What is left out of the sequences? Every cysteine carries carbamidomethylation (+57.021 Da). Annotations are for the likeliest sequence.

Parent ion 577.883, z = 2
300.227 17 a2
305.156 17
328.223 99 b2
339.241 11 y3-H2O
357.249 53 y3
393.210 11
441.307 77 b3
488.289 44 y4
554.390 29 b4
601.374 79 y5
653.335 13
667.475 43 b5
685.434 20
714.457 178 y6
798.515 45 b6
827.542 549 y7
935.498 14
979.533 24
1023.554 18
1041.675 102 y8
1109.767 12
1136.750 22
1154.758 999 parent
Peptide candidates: {"LK[hydroxyisobutyryl]LLLMPLK": "90%"}
Mods: hydroxyisobutyrylation on K2 | Backbone bonds with an ion: 6 of 8 | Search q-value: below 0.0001 | From protein: Electrogenic sodium bicarbonate cotransporter 1 (Slc4a4, O88343) | Protein positions: 926-934 | Organism: Mus musculus | Observed mass: 1153.751 Da

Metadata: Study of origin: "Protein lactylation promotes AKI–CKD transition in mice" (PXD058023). Species sampled: Mus musculus. Experimental condition: material: kidney. Digestion enzyme: trypsin. The instrument in this experiment was timsTOF Pro. Fragments with a clear isotope pattern were recalculated as singly charged ions.